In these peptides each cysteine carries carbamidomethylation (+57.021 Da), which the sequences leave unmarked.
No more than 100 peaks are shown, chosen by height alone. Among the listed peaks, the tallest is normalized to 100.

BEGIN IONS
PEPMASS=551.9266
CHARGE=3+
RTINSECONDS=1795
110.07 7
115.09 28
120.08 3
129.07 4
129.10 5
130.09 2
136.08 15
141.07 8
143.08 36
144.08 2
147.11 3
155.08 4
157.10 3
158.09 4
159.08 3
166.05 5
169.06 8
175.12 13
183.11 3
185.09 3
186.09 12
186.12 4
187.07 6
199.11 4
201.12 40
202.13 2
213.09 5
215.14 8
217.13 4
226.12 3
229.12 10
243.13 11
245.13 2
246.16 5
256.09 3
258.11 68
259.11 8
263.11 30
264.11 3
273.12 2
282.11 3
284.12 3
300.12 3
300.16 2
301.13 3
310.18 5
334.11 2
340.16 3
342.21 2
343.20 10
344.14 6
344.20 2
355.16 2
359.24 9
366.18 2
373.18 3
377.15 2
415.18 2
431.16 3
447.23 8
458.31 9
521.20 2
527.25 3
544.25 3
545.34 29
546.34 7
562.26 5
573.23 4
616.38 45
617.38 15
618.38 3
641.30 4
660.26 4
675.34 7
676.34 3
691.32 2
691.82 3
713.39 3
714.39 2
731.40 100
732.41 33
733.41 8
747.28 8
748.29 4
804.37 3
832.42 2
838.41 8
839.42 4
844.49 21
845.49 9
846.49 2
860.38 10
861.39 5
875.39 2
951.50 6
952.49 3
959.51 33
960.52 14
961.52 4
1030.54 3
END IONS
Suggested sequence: ANSPDAM(ox)LYLN(deam)HYK, 90%
Molecular formula: C73H108N18O24S; Calculated monoisotopic mass: 1652.7505 Da; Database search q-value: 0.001; Neutral mass: 1652.758 Da; Order not fixed by the main ion series: A1-N2, P4-M7
Labelled peaks: 147.11: y(1), 310.18: y(2), 447.23: y(3), 562.26: y(4), 675.34: y(5), 838.41: y(6), 951.50: y(7), 691.32: y(11)(2+), 186.09: b(2), 273.12: b(3), 129.10: y(1)-H2O, 130.09: y(1)-NH3, 544.25: y(4)-H2O, 169.06: b(2)-NH3, 256.09: b(3)-NH3, 158.09: a(2), 110.07: immonium H, 136.08: immonium Y, 676.34: y(5) M+1, 691.82: y(11)(2+) M+1, 952.49: y(7) M+1

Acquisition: Protease used: trypsin. Spectra were recorded on Q Exactive using HCD fragmentation.